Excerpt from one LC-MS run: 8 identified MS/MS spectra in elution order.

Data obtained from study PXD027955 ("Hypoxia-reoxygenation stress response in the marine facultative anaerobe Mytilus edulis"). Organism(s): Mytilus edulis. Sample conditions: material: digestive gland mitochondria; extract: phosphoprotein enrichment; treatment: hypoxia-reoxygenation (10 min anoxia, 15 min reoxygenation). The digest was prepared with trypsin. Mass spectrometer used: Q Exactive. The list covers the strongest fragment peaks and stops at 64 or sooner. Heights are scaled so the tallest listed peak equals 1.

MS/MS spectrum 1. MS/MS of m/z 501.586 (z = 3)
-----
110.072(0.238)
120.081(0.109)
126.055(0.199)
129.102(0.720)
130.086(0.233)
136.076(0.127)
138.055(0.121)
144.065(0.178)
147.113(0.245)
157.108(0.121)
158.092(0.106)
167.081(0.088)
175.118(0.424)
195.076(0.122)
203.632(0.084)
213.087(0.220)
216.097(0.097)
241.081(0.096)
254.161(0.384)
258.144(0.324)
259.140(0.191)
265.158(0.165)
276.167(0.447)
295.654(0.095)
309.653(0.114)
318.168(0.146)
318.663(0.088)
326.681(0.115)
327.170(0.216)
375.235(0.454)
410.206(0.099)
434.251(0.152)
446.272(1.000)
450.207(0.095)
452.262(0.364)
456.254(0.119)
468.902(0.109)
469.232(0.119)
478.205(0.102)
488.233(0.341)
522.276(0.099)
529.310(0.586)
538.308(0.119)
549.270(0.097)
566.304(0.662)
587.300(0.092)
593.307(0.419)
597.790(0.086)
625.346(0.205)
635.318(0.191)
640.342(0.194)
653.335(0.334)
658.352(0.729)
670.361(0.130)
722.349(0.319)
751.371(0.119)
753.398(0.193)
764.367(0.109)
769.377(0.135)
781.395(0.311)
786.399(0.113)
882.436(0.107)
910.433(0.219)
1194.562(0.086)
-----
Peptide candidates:
  RPPTNSQEM(+15.99)AVTR, probability 0.99
Modified residues: oxidation on M9
Matched intensity: 57%
Protein: Pleckstrin homology domain-containing family A member 1 (MEDL_1645, A0A8S3PTU4)
Fragment ions: y4 446.272; y6-64 658.352; b5 566.304; y5-64 529.310; y3 375.235; y2 276.167; y1 175.118; y5 593.307; b2 254.161; b4 452.262; b6 653.335; y6 722.349; b7 781.395; b8 910.433; b6^2+ 327.170; a7 753.398; y2-17 259.140; b4-18 434.251; b6-18^2+ 318.168; y1-18 157.108; a5 538.308; b7-17 764.367; y1-17 158.092; internal-PPTN 410.206; internal-TN 216.097

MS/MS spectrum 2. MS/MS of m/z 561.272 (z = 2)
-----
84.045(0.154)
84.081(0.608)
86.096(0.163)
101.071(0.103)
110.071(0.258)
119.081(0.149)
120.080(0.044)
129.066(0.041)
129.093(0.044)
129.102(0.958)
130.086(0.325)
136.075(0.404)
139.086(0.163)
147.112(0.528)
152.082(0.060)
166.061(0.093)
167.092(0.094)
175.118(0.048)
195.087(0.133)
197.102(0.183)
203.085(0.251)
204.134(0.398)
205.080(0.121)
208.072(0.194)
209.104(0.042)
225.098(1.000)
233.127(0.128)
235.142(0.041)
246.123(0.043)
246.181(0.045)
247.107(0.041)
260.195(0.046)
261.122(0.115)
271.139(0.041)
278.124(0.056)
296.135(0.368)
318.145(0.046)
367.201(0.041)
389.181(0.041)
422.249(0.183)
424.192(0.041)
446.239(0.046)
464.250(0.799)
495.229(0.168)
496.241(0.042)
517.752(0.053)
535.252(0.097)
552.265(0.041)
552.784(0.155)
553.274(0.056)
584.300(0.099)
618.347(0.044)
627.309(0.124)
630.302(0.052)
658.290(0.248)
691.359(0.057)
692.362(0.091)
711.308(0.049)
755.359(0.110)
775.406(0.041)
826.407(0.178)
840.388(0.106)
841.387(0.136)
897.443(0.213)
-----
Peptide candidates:
  SHAAGAYPYGK, probability 0.99
Modified residues: none
Matched intensity: 71%
Protein: Uncharacterized protein (MEDL_47722, A0A8S3TN38)
Fragment ions: b2 225.098; y1-18 129.102; y4 464.250; imm(K-17) 84.081; y1 147.112; imm(Y) 136.075; y2 204.134; b3 296.135; y1-17 130.086; imm(H) 110.071; b7 658.290; y9 897.443; a2 197.102; y8 826.407; b6 495.229; internal-YP-28 233.127; y5 627.309; internal-YP 261.122; internal-AG-28 101.071; b3-18 278.124; y10^2+ 517.752; a7 630.302; internal-PYG 318.145; y4-18 446.239; internal-HA 209.104; precursor-18^2+ 552.265; internal-GAYP 389.181; b5 424.192; internal-AAGA 271.139; internal-AG 129.066; y3 367.201

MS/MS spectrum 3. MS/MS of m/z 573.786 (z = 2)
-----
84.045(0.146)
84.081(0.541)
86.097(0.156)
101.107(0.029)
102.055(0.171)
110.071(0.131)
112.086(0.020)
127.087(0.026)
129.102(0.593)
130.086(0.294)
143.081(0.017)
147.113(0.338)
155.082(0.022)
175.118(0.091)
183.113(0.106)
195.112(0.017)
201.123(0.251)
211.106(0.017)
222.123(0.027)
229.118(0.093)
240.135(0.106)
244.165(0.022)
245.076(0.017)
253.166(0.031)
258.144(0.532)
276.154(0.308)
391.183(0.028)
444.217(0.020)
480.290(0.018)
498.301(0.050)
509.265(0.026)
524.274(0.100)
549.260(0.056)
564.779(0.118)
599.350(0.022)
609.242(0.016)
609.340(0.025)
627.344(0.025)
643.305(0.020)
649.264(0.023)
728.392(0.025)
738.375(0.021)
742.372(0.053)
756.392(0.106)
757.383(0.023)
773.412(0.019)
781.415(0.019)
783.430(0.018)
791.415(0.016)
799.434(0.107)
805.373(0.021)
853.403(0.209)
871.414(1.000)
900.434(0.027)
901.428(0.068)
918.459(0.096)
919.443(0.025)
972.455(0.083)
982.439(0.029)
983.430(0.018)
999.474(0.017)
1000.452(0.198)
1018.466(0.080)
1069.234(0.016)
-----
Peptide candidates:
  EVLREEDEK, probability 0.99
Modified residues: none
Matched intensity: 82%
Protein: long-chain-fatty-acid--CoA ligase (MEDL_7214, A0A8S3Q9C2)
Fragment ions: b7 871.414; y1-18 129.102; imm(K-17) 84.081; y2-18 258.144; y1 147.113; y2 276.154; y1-17 130.086; a2 201.123; b7-18 853.403; b8 1000.452; a1 102.055; imm(L/I) 86.097; imm(E-18) 84.045; precursor-18^2+ 564.779; b6 756.392; y7 918.459; b2 229.118; y7-17 901.428; b4 498.301; imm(K) 101.107; b8-18 982.439; y3 391.183; y7-18 900.434; y8^2+ 509.265; a6 728.392; b5-18 609.340; b5 627.344; y5 649.264; a5 599.350; b6-18 738.375; y6 805.373; imm(R-17) 112.086; b8-17 983.430; b4-18 480.290; b2-18 211.106; internal-ED 245.076

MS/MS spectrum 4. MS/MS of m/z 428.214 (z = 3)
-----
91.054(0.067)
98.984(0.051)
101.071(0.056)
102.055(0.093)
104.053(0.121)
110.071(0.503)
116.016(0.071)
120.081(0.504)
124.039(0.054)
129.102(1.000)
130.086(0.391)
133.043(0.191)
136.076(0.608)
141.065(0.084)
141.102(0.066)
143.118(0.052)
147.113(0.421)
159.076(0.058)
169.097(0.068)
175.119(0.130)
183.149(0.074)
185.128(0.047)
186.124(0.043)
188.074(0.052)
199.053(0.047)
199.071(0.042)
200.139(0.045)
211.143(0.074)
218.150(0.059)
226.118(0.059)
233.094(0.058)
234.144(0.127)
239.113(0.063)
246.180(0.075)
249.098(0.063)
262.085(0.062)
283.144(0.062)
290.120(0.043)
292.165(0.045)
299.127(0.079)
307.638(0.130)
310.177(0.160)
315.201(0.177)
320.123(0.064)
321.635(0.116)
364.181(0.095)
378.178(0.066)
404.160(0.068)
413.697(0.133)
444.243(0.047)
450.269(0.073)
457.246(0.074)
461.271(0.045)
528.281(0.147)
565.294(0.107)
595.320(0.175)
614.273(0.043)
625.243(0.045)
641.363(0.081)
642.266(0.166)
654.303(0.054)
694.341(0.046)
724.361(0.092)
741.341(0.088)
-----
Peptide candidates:
  C(+57.02)KDTHIAFYK, probability 0.99
Modified residues: carbamidomethylation on C1
Matched intensity: 60%
Protein: FERMT2 (MEDL_4522, A0A8S3PYD6)
Fragment ions: y1-18 129.102; imm(Y) 136.076; imm(F) 120.081; imm(H) 110.071; y1 147.113; y1-17 130.086; a1 133.043; b5 642.266; y2 310.177; y4 528.281; b7^2+ 413.697; b5^2+ 321.635; y5 641.363; y3 457.246; b3 404.160; b6^2+ 378.178; internal-TH 239.113; internal-IA 185.128; b5-17 625.243; y2-18 292.165; a5 614.273

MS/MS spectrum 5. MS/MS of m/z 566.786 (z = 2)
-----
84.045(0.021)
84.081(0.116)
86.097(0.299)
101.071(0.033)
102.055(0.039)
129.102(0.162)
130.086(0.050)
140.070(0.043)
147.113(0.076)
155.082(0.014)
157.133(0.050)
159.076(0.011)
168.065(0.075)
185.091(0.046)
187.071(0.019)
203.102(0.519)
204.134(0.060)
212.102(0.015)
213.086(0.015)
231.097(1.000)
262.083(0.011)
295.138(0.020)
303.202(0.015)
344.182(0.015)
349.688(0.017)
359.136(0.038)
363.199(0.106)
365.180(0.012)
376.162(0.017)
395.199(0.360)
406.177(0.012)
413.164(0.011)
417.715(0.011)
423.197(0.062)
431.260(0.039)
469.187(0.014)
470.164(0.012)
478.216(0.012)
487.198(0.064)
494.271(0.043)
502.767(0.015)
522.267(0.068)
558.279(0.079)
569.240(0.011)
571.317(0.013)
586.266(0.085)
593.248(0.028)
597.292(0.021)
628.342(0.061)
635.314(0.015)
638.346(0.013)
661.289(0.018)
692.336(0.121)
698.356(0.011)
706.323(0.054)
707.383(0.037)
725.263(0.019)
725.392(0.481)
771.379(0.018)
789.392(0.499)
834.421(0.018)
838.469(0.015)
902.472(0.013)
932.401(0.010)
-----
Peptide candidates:
  TEIPGGM(+15.99)QVGK, probability 0.99
Modified residues: oxidation on M7
Matched intensity: 83%
Protein: Galectin domain-containing protein (MEDL_66897, A0A8S3VNS3)
Fragment ions: b2 231.097; a2 203.102; y8 789.392; y8-64 725.392; y8^2+ 395.199; imm(L/I) 86.097; y1-18 129.102; y7 692.336; imm(K-17) 84.081; y8-64^2+ 363.199; internal-PGGM(+15.99)QV 586.266; y1 147.113; internal-PGGM(+15.99)Q 487.198; y7-64 628.342; y2 204.134; y1-17 130.086; y4 431.260; imm(E) 102.055; internal-PGGM(+15.99) 359.136; imm(Q) 101.071; imm(E-18) 84.045; internal-PGG 212.102; y6 635.314; b2-18 213.086; b3 344.182; y3 303.202; internal-PG 155.082; y9 902.472; y6-64 571.317; internal-GGM(+15.99) 262.083

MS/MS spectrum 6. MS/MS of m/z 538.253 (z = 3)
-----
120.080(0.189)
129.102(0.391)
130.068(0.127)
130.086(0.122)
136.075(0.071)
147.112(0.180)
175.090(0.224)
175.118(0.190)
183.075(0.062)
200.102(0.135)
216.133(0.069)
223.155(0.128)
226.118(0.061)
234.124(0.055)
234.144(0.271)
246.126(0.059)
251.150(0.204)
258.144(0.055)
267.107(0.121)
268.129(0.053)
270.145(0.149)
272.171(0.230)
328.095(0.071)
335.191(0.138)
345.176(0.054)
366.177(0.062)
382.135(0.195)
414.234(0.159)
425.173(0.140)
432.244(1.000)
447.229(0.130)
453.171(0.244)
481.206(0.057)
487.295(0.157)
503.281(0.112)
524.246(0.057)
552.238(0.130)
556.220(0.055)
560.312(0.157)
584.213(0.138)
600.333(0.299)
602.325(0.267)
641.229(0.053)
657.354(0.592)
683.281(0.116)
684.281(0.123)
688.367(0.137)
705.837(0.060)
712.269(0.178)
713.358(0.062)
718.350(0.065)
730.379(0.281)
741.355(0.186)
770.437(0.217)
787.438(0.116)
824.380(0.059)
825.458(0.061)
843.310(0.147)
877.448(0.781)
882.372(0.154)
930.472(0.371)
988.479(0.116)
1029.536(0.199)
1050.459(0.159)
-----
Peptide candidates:
  MADEHVC(+57.02)IGPAPTSK, probability 0.99
Modified residues: carbamidomethylation on C7
Matched intensity: 54%
Protein: propionyl-CoA carboxylase (MEDL_16822, A0A8S3R5Q7)
Fragment ions: y4 432.244; y7 657.354; y1-18 129.102; y9 930.472; y6 600.333; y2 234.144; internal-ADEH 453.171; a2 175.090; y8 770.437; y10 1029.536; internal-DEH 382.135; y14^2+ 741.355; y1 147.112; y4-18 414.234; internal-APT 270.145; b7 843.310; b5 584.213; y3 335.191; y1-17 130.086; internal-EH 267.107; b6 683.281; y5 503.281; y2-18 216.133; internal-EHV 366.177; internal-GPA 226.118; y13^2+ 705.837; internal-DEHV 481.206; a5 556.220

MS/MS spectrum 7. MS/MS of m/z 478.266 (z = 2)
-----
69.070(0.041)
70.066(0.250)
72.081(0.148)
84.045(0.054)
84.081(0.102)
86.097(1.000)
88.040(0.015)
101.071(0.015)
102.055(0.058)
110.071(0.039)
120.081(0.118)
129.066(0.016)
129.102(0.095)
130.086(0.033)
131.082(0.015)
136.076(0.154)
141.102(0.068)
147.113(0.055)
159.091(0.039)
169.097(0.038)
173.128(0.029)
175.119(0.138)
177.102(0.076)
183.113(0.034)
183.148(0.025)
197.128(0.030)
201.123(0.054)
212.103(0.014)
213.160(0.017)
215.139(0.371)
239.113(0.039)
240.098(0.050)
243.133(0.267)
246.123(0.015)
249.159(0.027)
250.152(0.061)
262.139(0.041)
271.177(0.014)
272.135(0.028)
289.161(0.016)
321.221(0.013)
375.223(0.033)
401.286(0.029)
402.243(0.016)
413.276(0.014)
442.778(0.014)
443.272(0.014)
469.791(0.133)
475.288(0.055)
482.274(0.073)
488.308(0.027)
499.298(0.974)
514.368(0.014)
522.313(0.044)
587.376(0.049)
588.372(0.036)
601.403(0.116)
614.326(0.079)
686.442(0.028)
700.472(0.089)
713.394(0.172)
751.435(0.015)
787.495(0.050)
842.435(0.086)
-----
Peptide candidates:
  IEVDPINR, probability 0.95
  IEVDPLNR, probability 0.05
Leucine and isoleucine cannot be told apart here.
Modified residues: none
Matched intensity: 65%
Fragment ions, assuming the first: imm(L/I) 86.097; y4 499.298; a2 215.139; b2 243.133; imm(P) 70.066; y6 713.394; imm(V) 72.081; y1 175.119; y7 842.435; y5 614.326; y4-17 482.274; y4^2+ 250.152; imm(E) 102.055; imm(E-18) 84.045; y2-17 272.135; y3 402.243; y2 289.161; imm(D) 88.040
Probably mixed in: QQVSLLIR, charge 2, m/z 478.80; its peaks: y3 401.286; y4 514.368; y5 601.403; y6 700.472

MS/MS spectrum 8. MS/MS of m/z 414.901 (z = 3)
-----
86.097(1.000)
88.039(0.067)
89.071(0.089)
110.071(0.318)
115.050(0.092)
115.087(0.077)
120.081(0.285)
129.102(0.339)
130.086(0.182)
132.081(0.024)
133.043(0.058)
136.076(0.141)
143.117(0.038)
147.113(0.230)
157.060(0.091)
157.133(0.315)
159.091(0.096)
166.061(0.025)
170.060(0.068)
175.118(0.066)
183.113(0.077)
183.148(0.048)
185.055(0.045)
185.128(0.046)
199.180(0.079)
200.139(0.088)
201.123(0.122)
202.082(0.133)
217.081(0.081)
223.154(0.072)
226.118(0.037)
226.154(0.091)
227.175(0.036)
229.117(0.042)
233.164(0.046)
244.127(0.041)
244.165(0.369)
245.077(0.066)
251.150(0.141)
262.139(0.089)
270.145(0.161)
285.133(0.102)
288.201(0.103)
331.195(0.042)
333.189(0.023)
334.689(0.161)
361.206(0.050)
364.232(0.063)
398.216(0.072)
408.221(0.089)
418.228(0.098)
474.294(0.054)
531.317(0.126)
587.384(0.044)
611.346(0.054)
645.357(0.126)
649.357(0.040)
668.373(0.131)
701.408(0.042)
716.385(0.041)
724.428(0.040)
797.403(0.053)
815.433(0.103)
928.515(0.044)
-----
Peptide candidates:
  SNILFHLSSPK, probability 0.99
Modified residues: none
Matched intensity: 62%
Fragment ions: imm(L/I) 86.097; y2 244.165; y1-18 129.102; imm(H) 110.071; imm(F) 120.081; y1 147.113; y1-17 130.086; y6^2+ 334.689; internal-HL 251.150; b2 202.082; y6 668.373; y5 531.317; internal-LS 201.123; y7 815.433; internal-FH 285.133; y4 418.228; y2-18 226.154; y7^2+ 408.221; internal-IL-28 199.180; internal-LS-18 183.113; internal-HL-28 223.154; internal-LFH 398.216; b2-17 185.055; y8 928.515; y3 331.195; internal-IL 227.175